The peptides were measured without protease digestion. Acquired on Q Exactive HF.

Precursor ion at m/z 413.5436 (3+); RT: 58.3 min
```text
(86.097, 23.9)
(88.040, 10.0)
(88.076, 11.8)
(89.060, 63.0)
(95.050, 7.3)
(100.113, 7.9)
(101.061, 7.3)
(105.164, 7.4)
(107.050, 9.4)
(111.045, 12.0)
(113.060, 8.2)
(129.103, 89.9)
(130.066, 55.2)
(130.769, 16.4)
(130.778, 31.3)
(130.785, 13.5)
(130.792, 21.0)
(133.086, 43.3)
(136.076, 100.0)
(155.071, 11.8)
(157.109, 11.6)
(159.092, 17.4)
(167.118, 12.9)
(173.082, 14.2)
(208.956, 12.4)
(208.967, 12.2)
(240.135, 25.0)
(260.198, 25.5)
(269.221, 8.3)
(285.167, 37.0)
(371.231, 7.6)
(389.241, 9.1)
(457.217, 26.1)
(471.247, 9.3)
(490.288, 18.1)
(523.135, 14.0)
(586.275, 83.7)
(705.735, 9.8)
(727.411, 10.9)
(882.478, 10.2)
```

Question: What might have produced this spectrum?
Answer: RQWDYTEKL [very strong]

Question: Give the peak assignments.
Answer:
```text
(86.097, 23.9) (immonium L/I)
(88.040, 10.0) (immonium D)
(88.076, 11.8) (n/a)
(89.060, 63.0) (n/a)
(95.050, 7.3) (n/a)
(100.113, 7.9) (n/a)
(101.061, 7.3) (n/a)
(105.164, 7.4) (n/a)
(107.050, 9.4) (n/a)
(111.045, 12.0) (n/a)
(113.060, 8.2) (n/a)
(129.103, 89.9) (n/a)
(130.066, 55.2) (n/a)
(130.769, 16.4) (n/a)
(130.778, 31.3) (n/a)
(130.785, 13.5) (n/a)
(130.792, 21.0) (n/a)
(133.086, 43.3) (n/a)
(136.076, 100.0) (immonium Y)
(155.071, 11.8) (n/a)
(157.109, 11.6) (n/a)
(159.092, 17.4) (immonium W)
(167.118, 12.9) (n/a)
(173.082, 14.2) (n/a)
(208.956, 12.4) (n/a)
(208.967, 12.2) (n/a)
(240.135, 25.0) (n/a)
(260.198, 25.5) (y2)
(269.221, 8.3) (n/a)
(285.167, 37.0) (b2)
(371.231, 7.6) (y3-H2O)
(389.241, 9.1) (y3)
(457.217, 26.1) (n/a)
(471.247, 9.3) (b3)
(490.288, 18.1) (y4)
(523.135, 14.0) (n/a)
(586.275, 83.7) (b4)
(705.735, 9.8) (n/a)
(727.411, 10.9) (n/a)
(882.478, 10.2) (n/a)
```

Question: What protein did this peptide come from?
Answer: Mediator of RNA polymerase II transcription subunit 12 (MED12, Q93074), residues 231 to 239.

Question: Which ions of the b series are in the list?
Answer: b2, b3 and b4.

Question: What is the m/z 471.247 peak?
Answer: Ion: b3. m/z: 471.247. Corresponds to the first 3 residues (RQW), charge 1+.

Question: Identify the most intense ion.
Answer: At m/z 136.076 the ion is immonium Y, which denotes the immonium ion of tyrosine.